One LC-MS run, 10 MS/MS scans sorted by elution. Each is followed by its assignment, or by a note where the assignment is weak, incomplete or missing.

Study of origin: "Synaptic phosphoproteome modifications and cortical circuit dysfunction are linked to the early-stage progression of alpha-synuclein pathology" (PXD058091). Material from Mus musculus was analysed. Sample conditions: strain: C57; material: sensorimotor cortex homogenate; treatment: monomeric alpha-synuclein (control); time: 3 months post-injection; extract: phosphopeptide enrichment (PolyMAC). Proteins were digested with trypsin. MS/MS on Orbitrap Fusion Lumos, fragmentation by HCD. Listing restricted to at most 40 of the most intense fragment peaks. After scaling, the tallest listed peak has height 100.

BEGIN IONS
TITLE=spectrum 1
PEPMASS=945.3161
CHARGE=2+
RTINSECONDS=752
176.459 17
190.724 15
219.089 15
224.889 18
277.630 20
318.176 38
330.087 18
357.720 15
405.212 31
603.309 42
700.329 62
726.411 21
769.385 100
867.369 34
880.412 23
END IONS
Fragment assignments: 318.176 y(4); 405.212 y(5) +S; 603.309 y(7) +PT; 867.369 y(9) +PS(+79.97); 769.385 y(9)-H3PO4
Proposed sequence: S(+79.97)QS(+79.97)SDTEQPS(+79.97)PTSGGGK
Reliability: unlikely, 20%
Runners-up: S(+79.97)QSS(+79.97)DTEQPS(+79.97)PTSGGGK (unlikely, 20%); SQS(+79.97)S(+79.97)DTEQPS(+79.97)PTSGGGK (unlikely, 15%); S(+79.97)QSSDT(+79.97)EQPS(+79.97)PTSGGGK (unlikely, 15%)
Localization is not certain.
Precursor neutral mass: 1888.618 Da

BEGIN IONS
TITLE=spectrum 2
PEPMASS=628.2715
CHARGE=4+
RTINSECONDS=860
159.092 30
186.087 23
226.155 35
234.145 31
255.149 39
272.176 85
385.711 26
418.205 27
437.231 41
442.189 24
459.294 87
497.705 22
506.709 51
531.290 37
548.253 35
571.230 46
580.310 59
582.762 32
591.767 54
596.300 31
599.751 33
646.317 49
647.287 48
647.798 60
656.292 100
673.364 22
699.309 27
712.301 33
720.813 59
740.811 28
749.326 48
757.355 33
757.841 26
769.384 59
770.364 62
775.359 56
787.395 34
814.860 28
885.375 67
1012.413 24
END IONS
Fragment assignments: 234.145 y(2) +SK; 459.294 y(4) +PK; 885.375 y(8); 437.231 b(3) +WLH; 548.253 b(10) 2+; 591.767 b(11) 2+ +S; 656.292 b(12) 2+ +E; 720.813 b(13) 2+ +E; 749.326 b(14) 2+ +G; 787.395 y(8)-H3PO4; 582.762 b(11)-H2O 2+; 647.287 b(12)-H2O 2+; 712.301 b(13)-NH3 2+; 740.811 b(14)-NH3 2+; 272.176 a(2); 186.087 int. GQ; 226.155 int. PK; 159.092 W immonium
Proposed sequence: WLHSGRGDDASEEGQN(+0.98)GSS(+79.97)PKSK
Reliability: probable, 85%
Monoisotopic mass: 2509.0507 Da; Mass error: +2.5 ppm; Explained intensity: 51%; From protein: Alpha-adducin (Add1, Q9QYC0); Location: 447-469; Precursor neutral mass: 2509.057 Da

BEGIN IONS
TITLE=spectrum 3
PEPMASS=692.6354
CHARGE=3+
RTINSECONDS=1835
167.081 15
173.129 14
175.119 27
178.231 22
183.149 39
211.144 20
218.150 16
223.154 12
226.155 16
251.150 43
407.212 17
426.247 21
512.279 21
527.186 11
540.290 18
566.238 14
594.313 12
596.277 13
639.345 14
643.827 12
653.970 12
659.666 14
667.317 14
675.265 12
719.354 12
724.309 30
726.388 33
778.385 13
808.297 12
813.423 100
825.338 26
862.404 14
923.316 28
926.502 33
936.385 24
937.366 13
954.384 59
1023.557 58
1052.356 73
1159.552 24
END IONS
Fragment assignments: none made
Proposed sequence: no peptide assigned
Precursor neutral mass: 2074.884 Da

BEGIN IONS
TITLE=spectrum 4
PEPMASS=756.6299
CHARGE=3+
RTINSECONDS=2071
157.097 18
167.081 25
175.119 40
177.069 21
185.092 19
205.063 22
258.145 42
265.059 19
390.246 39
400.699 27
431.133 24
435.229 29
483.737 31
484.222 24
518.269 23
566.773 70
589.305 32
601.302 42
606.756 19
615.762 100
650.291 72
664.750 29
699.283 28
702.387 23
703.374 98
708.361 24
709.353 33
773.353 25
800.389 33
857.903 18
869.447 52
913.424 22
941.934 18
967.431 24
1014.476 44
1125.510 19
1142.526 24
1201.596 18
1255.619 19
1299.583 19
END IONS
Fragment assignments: 175.119 y(1) +R; 390.246 y(3) +SK; 703.374 y(6) +PTD; 967.431 y(8) +PS(+79.97); 484.222 y(8) 2+; 205.063 b(2) +M(+15.99)G; 773.353 b(8); 589.305 y(5)-NH3; 869.447 y(8)-H3PO4; 435.229 y(8)-H3PO4 2+; 699.283 y(12)-H3PO4 2+; 709.353 b(8)-CH4SO; 177.069 a(2)
Proposed sequence: M(+15.99)GPSSSPIPS(+79.97)PS(+79.97)PS(+79.97)PTDSKR
Reliability: probable, 85%
Monoisotopic mass: 2266.8620 Da; Mass error: +2.6 ppm; Explained intensity: 36%; From protein: Protein kinase C gamma type (Prkcg, P63318); Location: 317-336; Precursor neutral mass: 2266.868 Da

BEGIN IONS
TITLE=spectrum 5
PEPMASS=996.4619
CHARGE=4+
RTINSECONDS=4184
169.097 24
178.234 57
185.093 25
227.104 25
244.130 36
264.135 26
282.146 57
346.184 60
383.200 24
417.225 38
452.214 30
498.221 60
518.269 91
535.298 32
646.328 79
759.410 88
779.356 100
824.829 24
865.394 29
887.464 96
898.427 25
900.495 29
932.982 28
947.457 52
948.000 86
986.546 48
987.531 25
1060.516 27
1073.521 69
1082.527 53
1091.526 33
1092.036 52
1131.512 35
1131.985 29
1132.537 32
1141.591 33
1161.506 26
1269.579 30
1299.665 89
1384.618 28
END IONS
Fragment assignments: 346.184 y(4); 417.225 y(5) +A; 518.269 y(6) +T; 646.328 y(7) +Q; 759.410 y(8) +L; 887.464 y(9) +Q; 986.546 y(10) +V; 1299.665 y(13) +PSE; 1131.512 y(22) 2+; 1384.618 b(13); 1082.527 y(22)-H3PO4 2+; 264.135 a(2); 282.146 int. SPP; 498.221 int. PGVED
Proposed sequence: QYLNSPPSPGVEDPAPAPPS(+79.97)PGVC(+57.02)TSPSEVQLQTAGGGR with an M+1 precursor
Reliability: unlikely, 30%
Runners-up: QYLNSPPSPGVEDPAPAPPSPGVC(+57.02)TS(+79.97)PSEVQLQTAGGGR with an M+1 precursor (unlikely, 20%); QY(+79.97)LN(+0.98)SPPSPGVEDPAPAPPSPGVC(+57.02)TSPSEVQLQTAGGGR (unlikely, 15%); QYLNS(+79.97)PPSPGVEDPAPAPPSPGVC(+57.02)TSPSEVQLQTAGGGR with an M+1 precursor (unlikely, 5%)
Precursor neutral mass: 3981.818 Da (M+1 peak)

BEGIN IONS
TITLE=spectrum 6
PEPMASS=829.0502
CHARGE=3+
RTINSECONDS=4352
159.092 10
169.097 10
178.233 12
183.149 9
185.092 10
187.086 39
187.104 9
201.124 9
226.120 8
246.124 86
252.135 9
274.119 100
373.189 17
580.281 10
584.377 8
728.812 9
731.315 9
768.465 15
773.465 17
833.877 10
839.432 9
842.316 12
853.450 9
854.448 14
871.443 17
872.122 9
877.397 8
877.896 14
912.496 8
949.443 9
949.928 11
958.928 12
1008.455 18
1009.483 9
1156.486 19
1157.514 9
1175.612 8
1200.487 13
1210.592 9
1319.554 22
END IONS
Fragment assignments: 584.377 y(6); 768.465 y(8) +PS; 949.928 y(19) 2+
Proposed sequence: NSSPSISPNTSFASDGS(+79.97)PSPLGGIK with an M+1 precursor
Reliability: unlikely, 30%
Runners-up: NSSPSIS(+79.97)PNTSFASDGSPSPLGGIK with an M+1 precursor (unlikely, 5%); NSSPSISPNTSFAS(+79.97)DGSPSPLGGIK with an M+1 precursor (unlikely, 5%)
Localization is not certain.
Precursor neutral mass: 2484.129 Da (M+1 peak)

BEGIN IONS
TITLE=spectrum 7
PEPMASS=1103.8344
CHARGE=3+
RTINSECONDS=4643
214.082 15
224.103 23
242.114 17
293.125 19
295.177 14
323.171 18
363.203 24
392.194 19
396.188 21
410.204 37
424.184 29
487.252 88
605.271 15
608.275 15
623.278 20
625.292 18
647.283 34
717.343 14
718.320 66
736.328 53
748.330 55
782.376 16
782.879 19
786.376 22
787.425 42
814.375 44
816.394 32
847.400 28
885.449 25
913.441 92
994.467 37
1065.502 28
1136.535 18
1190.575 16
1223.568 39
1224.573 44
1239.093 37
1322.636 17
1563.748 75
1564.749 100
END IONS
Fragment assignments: none made
Proposed sequence: none found
Precursor neutral mass: 3308.481 Da

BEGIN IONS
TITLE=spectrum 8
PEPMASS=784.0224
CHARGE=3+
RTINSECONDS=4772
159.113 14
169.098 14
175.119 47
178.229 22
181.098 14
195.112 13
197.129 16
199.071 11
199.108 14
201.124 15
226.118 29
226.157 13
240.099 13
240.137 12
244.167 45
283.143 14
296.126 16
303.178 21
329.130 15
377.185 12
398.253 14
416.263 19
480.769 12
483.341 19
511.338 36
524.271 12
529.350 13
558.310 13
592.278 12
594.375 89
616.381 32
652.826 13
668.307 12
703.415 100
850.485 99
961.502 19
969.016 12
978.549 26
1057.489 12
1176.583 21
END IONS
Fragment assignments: 175.119 y(1) +R; 303.178 y(2) +Q; 416.263 y(3) +I; 529.350 y(4) +L; 616.381 y(5) +S; 703.415 y(6) +S; 850.485 y(7) +F; 978.549 y(8) +Q; 398.253 b(3) +RLQ; 511.338 b(4) +I; 961.502 y(8)-NH3; 480.769 y(8)-H2O 2+; 594.375 b(5)-H3PO4; 483.341 a(4); 201.124 int. SL
Proposed sequence: RLQIT(+79.97)PDS(+79.97)N(+0.98)GEQFSSLIQR
Reliability: probable, 90%
Monoisotopic mass: 2349.0403 Da; Mass error: +2.1 ppm; Explained intensity: 59%; From protein: E3 ubiquitin-protein ligase NEDD4-like (Nedd4l, Q8CFI0); Location: 343-361; Precursor neutral mass: 2349.045 Da

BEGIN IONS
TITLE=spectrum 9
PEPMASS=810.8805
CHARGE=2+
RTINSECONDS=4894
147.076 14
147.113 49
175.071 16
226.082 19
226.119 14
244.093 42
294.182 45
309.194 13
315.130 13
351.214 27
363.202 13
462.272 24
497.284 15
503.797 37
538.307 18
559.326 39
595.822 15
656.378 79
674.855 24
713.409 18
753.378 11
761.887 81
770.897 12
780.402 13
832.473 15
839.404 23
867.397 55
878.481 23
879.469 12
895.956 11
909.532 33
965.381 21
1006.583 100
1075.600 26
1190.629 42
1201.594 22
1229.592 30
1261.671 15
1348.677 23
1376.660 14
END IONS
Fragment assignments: 147.113 y(1) +K; 294.182 y(2) +F; 462.272 y(4) +PA; 559.326 y(5) +P; 656.378 y(6) +P; 909.532 y(8) +PR; 1006.583 y(9) +P; 503.797 y(9) 2+; 175.071 b(2) +SS; 965.381 b(9); 1075.600 y(10)-H3PO4; 538.307 y(10)-H3PO4 2+; 1190.629 y(11)-H3PO4; 595.822 y(11)-H3PO4 2+; 1261.671 y(12)-H3PO4; 674.855 y(13)-H3PO4 2+; 244.093 b(3)-H2O; 315.130 b(4)-H2O; 867.397 b(9)-H3PO4; 1229.592 b(13)-H3PO4; 1376.660 b(14)-H3PO4; 147.076 a(2); 761.887 p-H3PO4 2+; 351.214 int. PPR; 363.202 int. PPPA
Proposed sequence: SSSADS(+79.97)PPRPPPAFK
Reliability: confident, 99%
Monoisotopic mass: 1619.7345 Da; Mass error: +7.4 ppm; Explained intensity: 78%; From protein: Reticulon-4 (Rtn4, Q99P72); Location: 11-25; Precursor neutral mass: 1619.746 Da

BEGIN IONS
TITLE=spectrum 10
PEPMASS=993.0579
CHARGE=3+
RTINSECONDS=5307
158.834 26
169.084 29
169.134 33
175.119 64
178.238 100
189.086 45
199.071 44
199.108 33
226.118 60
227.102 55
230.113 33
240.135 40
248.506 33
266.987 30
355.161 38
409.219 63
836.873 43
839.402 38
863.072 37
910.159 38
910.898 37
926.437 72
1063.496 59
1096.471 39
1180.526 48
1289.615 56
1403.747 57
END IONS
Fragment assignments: 175.119 y(1) +R; 409.219 y(3) +FS; 839.402 y(7); 926.437 y(8) +S; 1063.496 y(9) +H; 836.873 y(15)-H3PO4 2+; 199.071 b(2)-H3PO4
Proposed sequence: S(+79.97)EQSSMSIEFGQES(+79.97)PEHSLAMDFSR with an M+1 precursor
Reliability: possible, 55%
Runners-up: SEQSS(+79.97)MSIEFGQES(+79.97)PEHSLAMDFSR with an M+1 precursor (unlikely, 15%); SEQS(+79.97)SMSIEFGQES(+79.97)PEHSLAMDFSR with an M+1 precursor (unlikely, 10%); SEQSSMS(+79.97)IEFGQES(+79.97)PEHSLAMDFSR with an M+1 precursor (unlikely, 10%)
Localization is not certain.
From protein: Microtubule-associated protein 1B (Map1b, P14873); Location: 1636-1660; Precursor neutral mass: 2976.152 Da (M+1 peak)